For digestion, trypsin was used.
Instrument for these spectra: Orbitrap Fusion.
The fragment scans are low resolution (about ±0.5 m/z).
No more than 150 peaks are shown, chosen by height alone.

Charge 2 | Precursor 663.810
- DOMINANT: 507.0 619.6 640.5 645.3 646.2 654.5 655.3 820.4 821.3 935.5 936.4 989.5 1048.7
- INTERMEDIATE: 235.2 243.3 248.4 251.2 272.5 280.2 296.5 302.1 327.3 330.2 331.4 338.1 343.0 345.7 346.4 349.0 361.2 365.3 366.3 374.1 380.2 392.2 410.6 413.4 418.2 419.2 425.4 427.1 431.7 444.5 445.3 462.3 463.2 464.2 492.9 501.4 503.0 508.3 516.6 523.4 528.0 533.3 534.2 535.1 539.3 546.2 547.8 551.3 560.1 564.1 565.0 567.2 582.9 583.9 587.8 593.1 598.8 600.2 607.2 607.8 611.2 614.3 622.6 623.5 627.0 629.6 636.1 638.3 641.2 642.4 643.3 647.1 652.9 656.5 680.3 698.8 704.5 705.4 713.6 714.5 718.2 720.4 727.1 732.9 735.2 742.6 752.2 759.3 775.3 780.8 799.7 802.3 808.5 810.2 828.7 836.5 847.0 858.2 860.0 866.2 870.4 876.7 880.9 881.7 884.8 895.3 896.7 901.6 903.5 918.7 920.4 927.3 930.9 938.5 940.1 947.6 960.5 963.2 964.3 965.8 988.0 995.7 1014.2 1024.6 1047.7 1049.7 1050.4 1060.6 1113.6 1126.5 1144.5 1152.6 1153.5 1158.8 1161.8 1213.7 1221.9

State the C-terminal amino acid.
Arginine, written R.

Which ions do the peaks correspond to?
- y7+, 935.5
- y6+, 820.4
- precursor-H2O++, 654.5
- y7+ isotope, 936.4
- y8+, 1048.7
- y6+ isotope, 821.3
- y8+ isotope, 1049.7
- b3+, 392.2
- y5-H2O+, 705.4
- y3+, 462.3
- y2+, 361.2
- b3-H2O+, 374.1

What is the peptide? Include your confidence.
DYIDPNFTWR
Confidence: secure
Alternatives: -

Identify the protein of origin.
RmlD-like substrate binding domain-containing protein (KP509_33G035200, A0A8T2QQE8), residues 237 to 246.

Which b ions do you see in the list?
b3.

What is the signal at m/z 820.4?
The m/z 820.4 peak is y6+, meaning the last 6 residues (PNFTWR), charge 1+.